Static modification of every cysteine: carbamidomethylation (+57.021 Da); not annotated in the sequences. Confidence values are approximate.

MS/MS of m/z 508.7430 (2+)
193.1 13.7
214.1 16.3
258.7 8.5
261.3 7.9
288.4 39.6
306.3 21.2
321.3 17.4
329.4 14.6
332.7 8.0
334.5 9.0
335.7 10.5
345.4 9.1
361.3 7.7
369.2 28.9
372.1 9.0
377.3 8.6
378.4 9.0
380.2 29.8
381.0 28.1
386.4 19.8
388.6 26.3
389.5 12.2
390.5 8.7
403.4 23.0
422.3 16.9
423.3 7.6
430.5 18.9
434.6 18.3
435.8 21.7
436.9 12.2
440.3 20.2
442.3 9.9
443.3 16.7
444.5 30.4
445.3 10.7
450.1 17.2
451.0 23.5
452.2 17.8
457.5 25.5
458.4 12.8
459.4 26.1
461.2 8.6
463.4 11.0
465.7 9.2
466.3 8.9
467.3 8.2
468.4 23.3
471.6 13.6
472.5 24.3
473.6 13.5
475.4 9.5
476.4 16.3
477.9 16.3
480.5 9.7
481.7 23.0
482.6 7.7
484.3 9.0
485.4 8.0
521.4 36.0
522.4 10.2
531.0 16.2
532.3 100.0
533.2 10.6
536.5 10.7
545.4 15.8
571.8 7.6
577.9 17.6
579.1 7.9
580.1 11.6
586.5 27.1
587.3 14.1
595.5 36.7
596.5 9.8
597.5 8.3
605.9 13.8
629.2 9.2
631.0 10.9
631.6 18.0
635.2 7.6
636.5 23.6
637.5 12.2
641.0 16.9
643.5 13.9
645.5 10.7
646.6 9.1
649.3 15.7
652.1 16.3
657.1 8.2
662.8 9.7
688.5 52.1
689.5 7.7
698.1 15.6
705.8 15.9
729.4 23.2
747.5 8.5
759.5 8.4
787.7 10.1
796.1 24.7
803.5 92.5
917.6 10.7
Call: VNDGVEDLR
Certainty: 0.99
Not ruled out: none in contention
Bonds covered: 6 of 8
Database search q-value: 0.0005
Organism: Homo sapiens
Observed mass: 1015.471 Da
Order not shown by the fragments: G4-V5, L8-R9
Peak assignments: 532.3: y4, 803.5: y7, 688.5: y6, 288.4: y2, 468.4: b5-NH3, 729.4: b7, 403.4: y3, 214.1: b2, 917.6: y8, 533.2: y4 13C, 485.4: b5, 689.5: y6 13C

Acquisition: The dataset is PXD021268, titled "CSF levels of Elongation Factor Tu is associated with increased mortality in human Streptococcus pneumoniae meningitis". Sample organism: Homo sapiens. Enzyme: trypsin. Precursors were fragmented using CID; instrument: LTQ Orbitrap. Fragment m/z values are accurate only to about 0.5.